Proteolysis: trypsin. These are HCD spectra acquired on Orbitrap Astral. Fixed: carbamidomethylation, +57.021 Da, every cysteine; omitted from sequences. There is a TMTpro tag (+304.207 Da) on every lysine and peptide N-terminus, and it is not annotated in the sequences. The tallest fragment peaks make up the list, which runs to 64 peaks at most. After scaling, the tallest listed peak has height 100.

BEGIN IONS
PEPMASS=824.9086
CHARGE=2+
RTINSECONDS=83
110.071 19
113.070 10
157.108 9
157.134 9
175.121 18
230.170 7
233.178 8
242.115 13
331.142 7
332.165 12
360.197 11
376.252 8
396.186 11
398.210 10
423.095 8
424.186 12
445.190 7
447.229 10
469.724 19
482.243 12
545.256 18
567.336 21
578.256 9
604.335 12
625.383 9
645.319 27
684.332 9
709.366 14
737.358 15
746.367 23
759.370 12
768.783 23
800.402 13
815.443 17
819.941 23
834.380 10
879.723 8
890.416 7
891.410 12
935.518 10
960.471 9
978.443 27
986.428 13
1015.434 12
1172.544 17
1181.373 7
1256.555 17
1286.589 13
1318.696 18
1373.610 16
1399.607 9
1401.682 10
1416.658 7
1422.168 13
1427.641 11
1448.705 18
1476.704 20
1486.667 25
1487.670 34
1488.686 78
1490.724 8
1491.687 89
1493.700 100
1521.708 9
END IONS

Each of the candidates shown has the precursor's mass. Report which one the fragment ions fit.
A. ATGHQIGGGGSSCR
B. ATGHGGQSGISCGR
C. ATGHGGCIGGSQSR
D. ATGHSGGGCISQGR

D

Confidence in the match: 99%
Annotation:
645.319 → b11²⁺
978.443 → y10
110.071 → immonium H
545.256 → b9²⁺
175.121 → y1
1172.544 → y12
1256.555 → y13-NH3
815.443 → b6
891.410 → y9
759.370 → y7-H2O
360.197 → y3
834.380 → y8
447.229 → y4
157.108 → y1-H2O
578.256 → y12-NH3²⁺
376.252 → b1
331.142 → GCI internal